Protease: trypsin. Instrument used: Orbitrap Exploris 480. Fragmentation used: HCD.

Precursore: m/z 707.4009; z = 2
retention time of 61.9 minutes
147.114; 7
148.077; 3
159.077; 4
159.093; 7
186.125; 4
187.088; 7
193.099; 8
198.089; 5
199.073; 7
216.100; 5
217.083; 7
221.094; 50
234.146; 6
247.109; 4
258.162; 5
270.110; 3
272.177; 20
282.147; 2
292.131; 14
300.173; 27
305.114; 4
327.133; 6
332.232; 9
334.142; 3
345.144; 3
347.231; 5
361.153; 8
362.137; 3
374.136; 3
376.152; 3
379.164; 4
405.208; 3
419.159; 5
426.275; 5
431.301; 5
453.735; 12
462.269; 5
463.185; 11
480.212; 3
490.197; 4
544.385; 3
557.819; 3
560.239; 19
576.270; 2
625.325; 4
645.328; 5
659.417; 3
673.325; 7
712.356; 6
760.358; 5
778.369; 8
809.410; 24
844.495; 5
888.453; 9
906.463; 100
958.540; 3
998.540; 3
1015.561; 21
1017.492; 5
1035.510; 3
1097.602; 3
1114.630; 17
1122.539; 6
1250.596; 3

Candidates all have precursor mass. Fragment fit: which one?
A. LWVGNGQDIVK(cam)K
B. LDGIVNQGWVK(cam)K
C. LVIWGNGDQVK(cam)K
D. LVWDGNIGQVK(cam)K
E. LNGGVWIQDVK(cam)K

A, which is LWVGNGQDIVK(cam)K. For the b and y ions, the match counts are 11 for A, 4 for B, 3 for C, 4 for D and 3 for E.

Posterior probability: 90%
Assignments: y1 = 147.114, W immonium = 159.093, a2 = 272.177, b2 = 300.173, y2 = 332.232, y3 = 431.301, y4 = 544.385, y10 2+ = 557.819, y5 = 659.417, y7 = 844.495, y8 = 958.540, y9-NH3 = 998.540, y9 = 1015.561, y10-NH3 = 1097.602, y10 = 1114.630